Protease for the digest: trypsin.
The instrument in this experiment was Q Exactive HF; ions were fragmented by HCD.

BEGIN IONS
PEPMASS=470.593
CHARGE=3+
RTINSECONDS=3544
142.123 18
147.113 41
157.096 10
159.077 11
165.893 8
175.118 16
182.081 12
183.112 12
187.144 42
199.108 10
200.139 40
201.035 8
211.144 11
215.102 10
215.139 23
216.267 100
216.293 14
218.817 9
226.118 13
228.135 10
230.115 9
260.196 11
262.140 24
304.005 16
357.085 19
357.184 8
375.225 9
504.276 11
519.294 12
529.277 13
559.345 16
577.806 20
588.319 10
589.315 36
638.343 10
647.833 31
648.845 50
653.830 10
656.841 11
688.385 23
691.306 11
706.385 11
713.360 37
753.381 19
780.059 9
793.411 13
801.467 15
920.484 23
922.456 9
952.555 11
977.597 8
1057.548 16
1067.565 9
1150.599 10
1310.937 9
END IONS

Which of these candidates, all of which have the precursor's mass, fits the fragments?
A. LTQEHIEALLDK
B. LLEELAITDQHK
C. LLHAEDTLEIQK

Option A, LTQEHIEALLDK.

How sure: 99%
Fragment matches:
147.113 → y1
187.144 → a2
215.139 → b2
262.140 → y2
375.225 → y3
559.345 → y5
589.315 → y10-H2O^2
648.845 → y11^2
688.385 → y6
801.467 → y7
922.456 → b8
1067.565 → y9